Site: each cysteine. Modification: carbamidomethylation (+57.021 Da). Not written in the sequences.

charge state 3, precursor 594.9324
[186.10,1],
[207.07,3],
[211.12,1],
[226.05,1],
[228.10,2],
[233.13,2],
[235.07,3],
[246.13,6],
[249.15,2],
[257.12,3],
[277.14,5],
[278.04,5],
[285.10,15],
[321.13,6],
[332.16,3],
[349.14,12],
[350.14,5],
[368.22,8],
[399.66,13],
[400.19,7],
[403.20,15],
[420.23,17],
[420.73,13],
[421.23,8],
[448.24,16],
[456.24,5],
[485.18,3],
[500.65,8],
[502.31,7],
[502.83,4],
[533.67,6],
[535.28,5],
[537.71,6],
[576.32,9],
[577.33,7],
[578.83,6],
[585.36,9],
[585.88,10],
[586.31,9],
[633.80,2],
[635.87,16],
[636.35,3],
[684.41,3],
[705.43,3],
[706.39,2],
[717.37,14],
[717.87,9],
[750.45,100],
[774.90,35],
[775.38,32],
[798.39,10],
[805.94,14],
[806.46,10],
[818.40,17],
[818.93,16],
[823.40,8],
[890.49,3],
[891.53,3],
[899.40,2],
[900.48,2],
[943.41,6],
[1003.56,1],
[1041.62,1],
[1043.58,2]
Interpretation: FSDYNSNDFRTGGFR
Confidence in the match: 99%
Lower-ranked matches: n/a
Modified residues: none
Theoretical neutral mass: 1781.7758 Da
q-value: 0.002
Order not shown by the fragments: N7-D8, F9-R15
Peak assignments:
ion	m/z
a2	207.07
b2	235.07
b3-H2O	332.16
y7++	420.73
y9++	535.28
y10++	578.83
y11++	635.87
y12++	717.37
y13++	774.90
y14++	818.40
b8	943.41

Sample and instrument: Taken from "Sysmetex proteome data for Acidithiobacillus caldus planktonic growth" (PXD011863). The sample is from Acidithiobacillus caldus. Sample details: material: planktonic cells. The peptides result from digestion with trypsin. Recorded on LTQ Orbitrap Elite. Fragment tolerance: 0.5 m/z.